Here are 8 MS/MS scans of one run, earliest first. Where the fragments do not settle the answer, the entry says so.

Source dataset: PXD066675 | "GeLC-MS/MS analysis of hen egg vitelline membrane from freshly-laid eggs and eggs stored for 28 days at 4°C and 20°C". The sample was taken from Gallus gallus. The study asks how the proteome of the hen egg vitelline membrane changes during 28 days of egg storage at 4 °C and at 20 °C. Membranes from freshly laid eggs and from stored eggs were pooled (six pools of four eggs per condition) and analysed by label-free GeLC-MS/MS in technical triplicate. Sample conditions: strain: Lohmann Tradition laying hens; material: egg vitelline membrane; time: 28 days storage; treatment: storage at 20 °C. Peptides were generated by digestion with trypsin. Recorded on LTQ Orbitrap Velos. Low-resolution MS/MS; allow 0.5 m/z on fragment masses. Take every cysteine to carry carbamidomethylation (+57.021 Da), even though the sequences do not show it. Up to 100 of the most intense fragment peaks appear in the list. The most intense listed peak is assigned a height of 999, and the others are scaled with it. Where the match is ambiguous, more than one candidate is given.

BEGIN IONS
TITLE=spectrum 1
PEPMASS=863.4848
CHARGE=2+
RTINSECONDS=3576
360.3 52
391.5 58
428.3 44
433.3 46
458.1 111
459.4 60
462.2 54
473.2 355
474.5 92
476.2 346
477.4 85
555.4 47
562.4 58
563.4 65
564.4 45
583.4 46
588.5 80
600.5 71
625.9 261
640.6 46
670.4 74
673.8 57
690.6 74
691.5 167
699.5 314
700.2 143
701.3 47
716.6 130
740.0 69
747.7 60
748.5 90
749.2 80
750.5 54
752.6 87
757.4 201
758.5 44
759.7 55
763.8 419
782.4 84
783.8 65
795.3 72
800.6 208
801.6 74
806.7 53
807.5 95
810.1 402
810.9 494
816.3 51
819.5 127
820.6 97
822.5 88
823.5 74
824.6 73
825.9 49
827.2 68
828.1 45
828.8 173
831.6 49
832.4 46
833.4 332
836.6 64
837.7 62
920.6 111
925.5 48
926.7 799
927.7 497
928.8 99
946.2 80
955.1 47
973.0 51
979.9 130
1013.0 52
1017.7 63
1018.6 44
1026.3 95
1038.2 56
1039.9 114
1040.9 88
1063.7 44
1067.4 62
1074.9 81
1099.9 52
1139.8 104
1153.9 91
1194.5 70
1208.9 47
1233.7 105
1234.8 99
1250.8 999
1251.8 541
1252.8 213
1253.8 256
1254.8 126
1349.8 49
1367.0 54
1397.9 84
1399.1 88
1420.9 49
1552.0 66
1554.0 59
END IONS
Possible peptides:
* AEKFPNIPLKDLGQR | confident, 99%
Fragment assignments:
* 360.3 = y3
* 473.2 = y4
* 476.2 = b4
* 555.4 = b5-H2O
* 588.5 = y5
* 625.9 = y11²⁺
* 670.4 = b6-NH3
* 699.5 = y12²⁺ or y6-NH3
* 716.6 = y6
* 763.8 = y13²⁺
* 782.4 = b7-H2O
* 800.6 = b7
* 801.6 = b7 iso1
* 926.7 = y8
* 927.7 = y8 iso1
* 1039.9 = y9
* 1040.9 = y9 iso1
* 1153.9 = y10
* 1233.7 = y11-NH3
* 1234.8 = y11-NH3 iso1
* 1250.8 = y11
* 1251.8 = y11 iso1
* 1253.8 = b11
* 1254.8 = b11 iso1
* 1349.8 = b12-NH3
* 1367.0 = b12
* 1397.9 = y12
* 1552.0 = b14

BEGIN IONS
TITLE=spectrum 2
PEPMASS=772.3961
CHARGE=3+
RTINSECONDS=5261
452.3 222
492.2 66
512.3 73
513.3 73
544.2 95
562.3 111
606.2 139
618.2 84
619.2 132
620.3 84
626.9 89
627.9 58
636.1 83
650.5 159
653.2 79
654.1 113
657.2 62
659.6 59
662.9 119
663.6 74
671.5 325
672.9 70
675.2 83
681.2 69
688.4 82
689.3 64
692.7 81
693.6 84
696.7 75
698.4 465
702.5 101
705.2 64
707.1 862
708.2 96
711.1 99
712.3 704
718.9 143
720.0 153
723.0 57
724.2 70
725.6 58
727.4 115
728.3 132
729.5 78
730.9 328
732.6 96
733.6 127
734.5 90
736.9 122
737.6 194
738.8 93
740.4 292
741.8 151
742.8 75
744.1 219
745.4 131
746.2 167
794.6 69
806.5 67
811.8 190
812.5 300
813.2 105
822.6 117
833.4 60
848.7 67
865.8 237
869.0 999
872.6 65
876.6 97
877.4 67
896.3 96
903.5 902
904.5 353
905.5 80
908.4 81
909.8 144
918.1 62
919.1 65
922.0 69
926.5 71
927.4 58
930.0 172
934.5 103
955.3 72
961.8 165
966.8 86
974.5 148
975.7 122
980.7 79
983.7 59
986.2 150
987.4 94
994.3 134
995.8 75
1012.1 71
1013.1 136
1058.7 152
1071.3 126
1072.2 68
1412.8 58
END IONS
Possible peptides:
* RIDLSNNQISEAAPDAFQGLR | confident, 99%
Fragment assignments:
* 452.3 = y8²⁺
* 626.9 = b11-H2O²⁺
* 636.1 = b11²⁺
* 671.5 = b12²⁺
* 707.1 = b13²⁺
* 806.5 = y7
* 813.2 = b15²⁺ or b7
* 848.7 = b16²⁺
* 865.8 = y16²⁺
* 903.5 = y8
* 904.5 = y8 iso1
* 909.8 = y17²⁺
* 922.0 = b17²⁺
* 974.5 = y9
* 986.2 = b18²⁺
* 1071.3 = b20²⁺ or y20-H2O²⁺
* 1412.8 = b13

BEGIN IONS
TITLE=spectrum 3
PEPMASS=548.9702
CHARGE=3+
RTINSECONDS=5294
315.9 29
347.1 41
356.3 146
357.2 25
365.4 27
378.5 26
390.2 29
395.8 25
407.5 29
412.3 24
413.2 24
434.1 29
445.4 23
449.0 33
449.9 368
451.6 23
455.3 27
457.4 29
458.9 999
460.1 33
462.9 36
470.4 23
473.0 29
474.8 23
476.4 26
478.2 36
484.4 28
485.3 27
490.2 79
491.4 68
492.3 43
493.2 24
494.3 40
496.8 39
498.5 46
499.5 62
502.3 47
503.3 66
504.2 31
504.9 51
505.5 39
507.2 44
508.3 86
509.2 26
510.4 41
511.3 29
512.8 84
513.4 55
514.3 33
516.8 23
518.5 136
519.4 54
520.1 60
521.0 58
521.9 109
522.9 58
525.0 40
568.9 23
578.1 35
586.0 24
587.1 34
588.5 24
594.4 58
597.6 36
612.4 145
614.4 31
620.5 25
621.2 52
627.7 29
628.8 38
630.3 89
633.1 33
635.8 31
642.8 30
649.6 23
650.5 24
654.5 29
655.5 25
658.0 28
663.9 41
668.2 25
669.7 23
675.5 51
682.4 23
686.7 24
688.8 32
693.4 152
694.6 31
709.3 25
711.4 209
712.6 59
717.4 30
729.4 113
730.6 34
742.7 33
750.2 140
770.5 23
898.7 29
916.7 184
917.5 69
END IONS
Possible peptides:
* QTVTVTVPNTITGWK | probable, 90%
Fragment assignments:
* 356.3 = b7-H2O²⁺
* 390.2 = y3
* 449.9 = y8-H2O²⁺
* 458.9 = y8²⁺
* 508.3 = y9²⁺
* 612.4 = b6-H2O
* 630.3 = b6
* 711.4 = b7-H2O
* 712.6 = b7-H2O iso1
* 729.4 = b7
* 750.2 = b14²⁺ or y14-H2O²⁺
* 916.7 = y8
* 917.5 = y8 iso1

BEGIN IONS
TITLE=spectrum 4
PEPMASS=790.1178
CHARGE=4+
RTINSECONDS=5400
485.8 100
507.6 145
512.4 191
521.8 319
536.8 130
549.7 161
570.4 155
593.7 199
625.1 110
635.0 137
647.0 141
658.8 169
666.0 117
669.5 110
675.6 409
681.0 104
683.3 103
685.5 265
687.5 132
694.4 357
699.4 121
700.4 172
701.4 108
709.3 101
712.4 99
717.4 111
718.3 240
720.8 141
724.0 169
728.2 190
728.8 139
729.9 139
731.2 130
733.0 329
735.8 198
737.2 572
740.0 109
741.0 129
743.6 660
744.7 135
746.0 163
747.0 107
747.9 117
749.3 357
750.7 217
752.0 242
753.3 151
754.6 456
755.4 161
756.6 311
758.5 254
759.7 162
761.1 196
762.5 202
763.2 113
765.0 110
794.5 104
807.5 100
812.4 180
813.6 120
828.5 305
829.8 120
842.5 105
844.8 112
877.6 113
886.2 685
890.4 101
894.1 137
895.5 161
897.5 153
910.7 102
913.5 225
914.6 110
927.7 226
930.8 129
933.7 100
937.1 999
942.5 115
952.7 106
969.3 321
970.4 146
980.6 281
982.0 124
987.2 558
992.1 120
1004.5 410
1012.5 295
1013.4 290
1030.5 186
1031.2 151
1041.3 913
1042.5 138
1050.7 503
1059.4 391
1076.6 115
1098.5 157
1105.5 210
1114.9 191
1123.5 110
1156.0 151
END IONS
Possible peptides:
* VLHFDSITGAGSTTDSQCGSSEYVHNLFK | confident, 99%
Fragment assignments:
* 694.4 = b14²⁺
* 699.4 = b6
* 749.3 = y21³⁺
* 752.0 = b15²⁺
* 812.4 = b7
* 813.6 = b7 iso1
* 828.5 = y14²⁺
* 886.2 = y15²⁺
* 913.5 = b8
* 914.6 = b8 iso1
* 987.2 = y17²⁺
* 1004.5 = b28³⁺
* 1030.5 = y18²⁺
* 1059.4 = y19²⁺
* 1098.5 = b11

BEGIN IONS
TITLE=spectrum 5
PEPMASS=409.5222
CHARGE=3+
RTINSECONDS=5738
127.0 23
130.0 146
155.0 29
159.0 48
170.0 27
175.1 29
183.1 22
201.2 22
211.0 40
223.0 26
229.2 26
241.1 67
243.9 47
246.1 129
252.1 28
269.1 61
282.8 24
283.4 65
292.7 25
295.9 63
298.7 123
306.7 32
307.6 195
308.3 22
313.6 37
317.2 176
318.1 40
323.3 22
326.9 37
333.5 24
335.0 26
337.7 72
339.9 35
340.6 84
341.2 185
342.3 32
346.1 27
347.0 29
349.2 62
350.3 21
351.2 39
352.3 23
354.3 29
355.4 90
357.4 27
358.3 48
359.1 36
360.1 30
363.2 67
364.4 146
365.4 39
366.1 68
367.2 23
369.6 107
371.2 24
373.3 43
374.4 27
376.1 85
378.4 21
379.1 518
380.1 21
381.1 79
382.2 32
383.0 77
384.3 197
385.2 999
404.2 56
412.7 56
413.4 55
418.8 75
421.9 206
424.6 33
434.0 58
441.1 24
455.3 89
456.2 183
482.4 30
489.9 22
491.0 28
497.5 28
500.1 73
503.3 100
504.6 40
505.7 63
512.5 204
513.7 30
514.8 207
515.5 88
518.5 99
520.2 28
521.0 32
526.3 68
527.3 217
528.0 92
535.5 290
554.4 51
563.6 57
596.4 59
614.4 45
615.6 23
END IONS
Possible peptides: not identified

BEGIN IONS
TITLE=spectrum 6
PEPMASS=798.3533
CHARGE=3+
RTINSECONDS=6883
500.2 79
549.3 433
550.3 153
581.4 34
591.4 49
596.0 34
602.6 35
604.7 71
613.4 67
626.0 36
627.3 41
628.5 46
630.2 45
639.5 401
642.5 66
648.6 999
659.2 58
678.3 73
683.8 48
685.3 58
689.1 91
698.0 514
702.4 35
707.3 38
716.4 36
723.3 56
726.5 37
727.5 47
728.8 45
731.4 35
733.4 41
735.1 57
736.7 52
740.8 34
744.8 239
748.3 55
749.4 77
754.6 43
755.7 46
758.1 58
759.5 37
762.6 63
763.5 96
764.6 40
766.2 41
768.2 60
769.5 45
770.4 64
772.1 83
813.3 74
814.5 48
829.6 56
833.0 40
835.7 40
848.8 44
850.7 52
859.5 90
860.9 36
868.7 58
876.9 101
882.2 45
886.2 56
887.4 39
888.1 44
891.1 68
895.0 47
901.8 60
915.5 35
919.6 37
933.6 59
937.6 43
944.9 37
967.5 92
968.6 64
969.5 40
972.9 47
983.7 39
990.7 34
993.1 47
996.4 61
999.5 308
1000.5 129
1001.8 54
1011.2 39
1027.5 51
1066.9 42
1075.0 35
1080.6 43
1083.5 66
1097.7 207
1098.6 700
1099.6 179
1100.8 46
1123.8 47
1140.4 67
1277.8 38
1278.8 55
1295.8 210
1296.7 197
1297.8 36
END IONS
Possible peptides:
* GDPDGCGPGWVPTPGGCLGFFSR | probable, 90%
Fragment assignments:
* 549.3 = y10²⁺ or b11²⁺
* 613.4 = y5
* 639.5 = y12-H2O²⁺
* 648.6 = y12²⁺
* 659.2 = b7
* 689.1 = y13-H2O²⁺ or b14-NH3²⁺
* 698.0 = y13²⁺
* 726.5 = y6
* 813.3 = b9
* 814.5 = b9 iso1
* 967.5 = y18-H2O²⁺
* 999.5 = b10
* 1097.7 = y10
* 1098.6 = b11
* 1099.6 = b11 iso1
* 1295.8 = y12

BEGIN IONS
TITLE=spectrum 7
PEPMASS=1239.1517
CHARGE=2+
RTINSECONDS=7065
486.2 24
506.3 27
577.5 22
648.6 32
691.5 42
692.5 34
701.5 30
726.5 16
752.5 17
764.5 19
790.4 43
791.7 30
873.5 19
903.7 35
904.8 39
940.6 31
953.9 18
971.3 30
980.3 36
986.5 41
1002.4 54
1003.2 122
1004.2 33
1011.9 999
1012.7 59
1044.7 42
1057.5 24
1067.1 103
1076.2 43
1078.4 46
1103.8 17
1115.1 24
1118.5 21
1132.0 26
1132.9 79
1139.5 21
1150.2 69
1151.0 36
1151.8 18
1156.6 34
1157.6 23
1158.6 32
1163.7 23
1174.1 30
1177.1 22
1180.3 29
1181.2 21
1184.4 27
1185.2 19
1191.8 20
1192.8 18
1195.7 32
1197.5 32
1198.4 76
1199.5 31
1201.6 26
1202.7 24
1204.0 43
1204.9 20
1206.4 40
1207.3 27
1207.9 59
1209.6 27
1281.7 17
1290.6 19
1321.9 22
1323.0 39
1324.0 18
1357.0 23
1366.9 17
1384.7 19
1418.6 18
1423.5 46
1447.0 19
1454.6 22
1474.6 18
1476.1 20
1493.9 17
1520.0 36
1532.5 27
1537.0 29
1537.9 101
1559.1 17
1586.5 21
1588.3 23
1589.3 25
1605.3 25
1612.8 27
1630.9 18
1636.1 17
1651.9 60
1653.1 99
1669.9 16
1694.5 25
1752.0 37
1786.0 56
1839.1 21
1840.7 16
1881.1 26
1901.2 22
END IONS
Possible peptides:
* DVLQPSSVDSQTAM(+15.99)VLVNAIVFK | confident, 99%
Fragment assignments:
* 506.3 = y4
* 577.5 = y5
* 691.5 = y6
* 790.4 = y7
* 903.7 = y8
* 1011.9 = y19²⁺
* 1067.1 = y20-H2O²⁺ or y20-NH3²⁺
* 1139.5 = b11-NH3
* 1156.6 = b11
* 1157.6 = b11 iso1
* 1651.9 = y15

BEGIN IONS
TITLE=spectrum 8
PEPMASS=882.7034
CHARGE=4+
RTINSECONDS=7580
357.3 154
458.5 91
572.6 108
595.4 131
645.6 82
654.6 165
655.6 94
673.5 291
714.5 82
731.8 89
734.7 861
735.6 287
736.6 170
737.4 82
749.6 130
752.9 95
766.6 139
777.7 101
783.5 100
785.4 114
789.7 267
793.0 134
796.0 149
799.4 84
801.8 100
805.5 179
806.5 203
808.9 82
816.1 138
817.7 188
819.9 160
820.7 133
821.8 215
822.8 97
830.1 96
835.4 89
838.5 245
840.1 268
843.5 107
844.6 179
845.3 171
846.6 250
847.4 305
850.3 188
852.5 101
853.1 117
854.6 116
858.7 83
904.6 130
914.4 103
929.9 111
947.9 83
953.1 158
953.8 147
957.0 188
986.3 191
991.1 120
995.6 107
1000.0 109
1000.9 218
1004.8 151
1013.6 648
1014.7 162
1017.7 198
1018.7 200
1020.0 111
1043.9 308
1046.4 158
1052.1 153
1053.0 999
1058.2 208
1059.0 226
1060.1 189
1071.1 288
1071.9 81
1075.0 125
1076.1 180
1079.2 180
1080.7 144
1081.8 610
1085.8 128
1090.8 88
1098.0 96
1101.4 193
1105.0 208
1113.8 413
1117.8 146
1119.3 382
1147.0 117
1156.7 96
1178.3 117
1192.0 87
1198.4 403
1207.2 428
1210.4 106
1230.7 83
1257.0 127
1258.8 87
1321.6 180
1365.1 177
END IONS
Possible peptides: no reliable match